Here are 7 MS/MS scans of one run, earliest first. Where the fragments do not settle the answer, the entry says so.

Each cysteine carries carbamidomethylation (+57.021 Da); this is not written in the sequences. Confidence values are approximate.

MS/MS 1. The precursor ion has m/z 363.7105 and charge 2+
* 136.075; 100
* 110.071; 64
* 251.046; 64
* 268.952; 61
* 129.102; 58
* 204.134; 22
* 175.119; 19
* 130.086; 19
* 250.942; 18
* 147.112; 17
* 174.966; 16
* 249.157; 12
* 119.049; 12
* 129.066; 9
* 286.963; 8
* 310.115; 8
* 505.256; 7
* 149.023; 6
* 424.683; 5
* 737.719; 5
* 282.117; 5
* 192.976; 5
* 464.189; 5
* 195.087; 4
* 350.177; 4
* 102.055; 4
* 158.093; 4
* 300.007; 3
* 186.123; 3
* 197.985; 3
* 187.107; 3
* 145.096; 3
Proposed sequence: no confident match

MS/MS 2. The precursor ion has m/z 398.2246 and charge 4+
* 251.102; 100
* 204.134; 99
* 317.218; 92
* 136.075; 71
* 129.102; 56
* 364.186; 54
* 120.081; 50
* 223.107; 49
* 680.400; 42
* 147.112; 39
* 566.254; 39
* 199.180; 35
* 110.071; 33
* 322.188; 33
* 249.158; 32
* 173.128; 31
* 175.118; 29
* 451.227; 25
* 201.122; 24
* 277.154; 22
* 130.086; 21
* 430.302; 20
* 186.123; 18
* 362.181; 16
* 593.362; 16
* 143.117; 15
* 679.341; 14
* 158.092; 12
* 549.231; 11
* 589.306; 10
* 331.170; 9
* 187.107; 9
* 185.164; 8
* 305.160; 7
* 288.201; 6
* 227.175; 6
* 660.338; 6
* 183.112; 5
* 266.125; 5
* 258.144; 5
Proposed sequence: unknown
Seems to contain ions of: ISYIIGK, charge 2, m/z 397.24; its peaks: y1 147.112, b2 201.122, y2 204.134, y3 317.218, b3 364.186, y4 430.302, y5 593.362, y6 680.400

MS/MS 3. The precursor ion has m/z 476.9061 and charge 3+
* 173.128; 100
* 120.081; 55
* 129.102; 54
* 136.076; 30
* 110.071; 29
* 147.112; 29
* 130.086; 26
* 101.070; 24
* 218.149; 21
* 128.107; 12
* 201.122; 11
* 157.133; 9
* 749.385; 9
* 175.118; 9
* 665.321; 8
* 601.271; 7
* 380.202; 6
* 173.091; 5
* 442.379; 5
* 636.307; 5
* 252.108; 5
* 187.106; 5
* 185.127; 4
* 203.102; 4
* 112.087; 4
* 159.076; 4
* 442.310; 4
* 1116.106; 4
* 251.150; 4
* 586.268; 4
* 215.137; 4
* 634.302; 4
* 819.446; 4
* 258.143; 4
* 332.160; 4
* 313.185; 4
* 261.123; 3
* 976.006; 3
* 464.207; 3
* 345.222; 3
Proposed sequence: no reliable match

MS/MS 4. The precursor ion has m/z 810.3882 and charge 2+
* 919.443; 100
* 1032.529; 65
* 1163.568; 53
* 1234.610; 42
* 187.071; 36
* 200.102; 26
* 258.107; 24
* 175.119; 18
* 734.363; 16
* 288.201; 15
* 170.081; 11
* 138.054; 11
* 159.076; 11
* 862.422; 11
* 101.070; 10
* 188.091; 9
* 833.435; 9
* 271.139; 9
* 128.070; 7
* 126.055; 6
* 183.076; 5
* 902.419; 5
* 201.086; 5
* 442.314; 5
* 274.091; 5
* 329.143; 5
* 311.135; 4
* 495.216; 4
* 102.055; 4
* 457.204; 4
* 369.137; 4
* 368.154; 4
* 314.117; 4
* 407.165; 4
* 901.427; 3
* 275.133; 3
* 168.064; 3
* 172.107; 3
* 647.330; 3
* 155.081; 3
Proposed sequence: MVDNQLGTNNDGLTK (prob. 70%)
Peaks accounted for: {"y6": 647.330, "y8": 862.422, "y9": 919.443, "y10": 1032.529, "y9-H2O": 901.427, "y9-NH3": 902.419, "int. VDN": 329.143, "int. VDNQ": 457.204, "Imm-Q": 101.070}

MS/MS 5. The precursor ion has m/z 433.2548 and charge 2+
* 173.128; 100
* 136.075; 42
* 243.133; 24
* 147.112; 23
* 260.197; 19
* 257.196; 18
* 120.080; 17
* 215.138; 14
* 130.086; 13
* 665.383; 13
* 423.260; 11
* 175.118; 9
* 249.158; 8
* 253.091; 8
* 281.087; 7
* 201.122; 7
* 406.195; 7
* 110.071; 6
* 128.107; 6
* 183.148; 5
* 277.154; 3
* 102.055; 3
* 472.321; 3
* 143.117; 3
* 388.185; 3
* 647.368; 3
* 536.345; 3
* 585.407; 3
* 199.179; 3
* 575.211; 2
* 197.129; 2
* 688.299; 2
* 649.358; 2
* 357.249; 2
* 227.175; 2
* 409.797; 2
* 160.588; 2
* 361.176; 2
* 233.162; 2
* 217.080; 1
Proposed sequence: SIELYLK (prob. 80%)
Peaks accounted for: {"y1": 147.112, "y2": 260.197, "y3": 423.260, "y4": 536.345, "y5": 665.383, "b2": 201.122, "y1-NH3": 130.086, "y5-H2O": 647.368, "a2": 173.128, "int. IE-CO": 215.138, "int. IE": 243.133, "int. LY-CO": 249.158, "int. LY": 277.154, "int. ELY-H2O": 388.185, "int. ELY": 406.195, "Imm-E": 102.055, "Imm-Y": 136.075}

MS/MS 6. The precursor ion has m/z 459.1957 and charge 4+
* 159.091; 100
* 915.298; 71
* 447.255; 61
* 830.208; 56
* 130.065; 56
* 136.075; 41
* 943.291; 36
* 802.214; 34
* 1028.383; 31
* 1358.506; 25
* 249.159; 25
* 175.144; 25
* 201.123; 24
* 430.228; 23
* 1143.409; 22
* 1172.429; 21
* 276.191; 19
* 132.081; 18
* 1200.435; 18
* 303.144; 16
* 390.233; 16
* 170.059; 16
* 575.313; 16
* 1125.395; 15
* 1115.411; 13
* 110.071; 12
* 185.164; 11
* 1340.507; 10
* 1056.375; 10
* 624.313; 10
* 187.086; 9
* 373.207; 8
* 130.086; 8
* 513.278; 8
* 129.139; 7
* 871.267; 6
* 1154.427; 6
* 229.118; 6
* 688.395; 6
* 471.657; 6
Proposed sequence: no peptide assigned

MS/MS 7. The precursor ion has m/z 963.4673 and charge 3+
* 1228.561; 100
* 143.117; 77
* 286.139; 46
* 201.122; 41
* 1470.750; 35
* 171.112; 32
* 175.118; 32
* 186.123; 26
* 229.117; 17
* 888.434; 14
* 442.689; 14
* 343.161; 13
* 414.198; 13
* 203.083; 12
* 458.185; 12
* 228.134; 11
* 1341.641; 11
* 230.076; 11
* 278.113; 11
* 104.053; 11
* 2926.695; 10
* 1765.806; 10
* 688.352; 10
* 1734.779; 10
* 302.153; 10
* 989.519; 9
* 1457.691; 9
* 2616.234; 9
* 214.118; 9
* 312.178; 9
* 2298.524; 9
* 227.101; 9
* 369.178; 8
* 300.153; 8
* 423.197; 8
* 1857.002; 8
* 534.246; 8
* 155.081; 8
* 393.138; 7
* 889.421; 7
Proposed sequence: GIDINDLAMVINYDLPNEAENYVHR (prob. 90%)
Peaks accounted for: {"y1": 175.118, "y2": 312.178, "y5": 688.352, "y7": 888.434, "y10": 1228.561, "y11": 1341.641, "b2": 171.112, "b3": 286.139, "a2": 143.117, "int. ID-CO": 201.122, "int. AM": 203.083, "int. IN": 228.134, "int. ID": 229.117, "int. ND": 230.076, "int. NY": 278.113, "int. DLA": 300.153, "int. AMV": 302.153, "int. DIN": 343.161, "int. NYD": 393.138, "int. NDLA": 414.198, "int. DIND": 458.185, "Imm-M": 104.053}

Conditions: Experimental condition: material: cell pellet. Proteins were subjected to digestion with trypsin. Acquired on Q Exactive.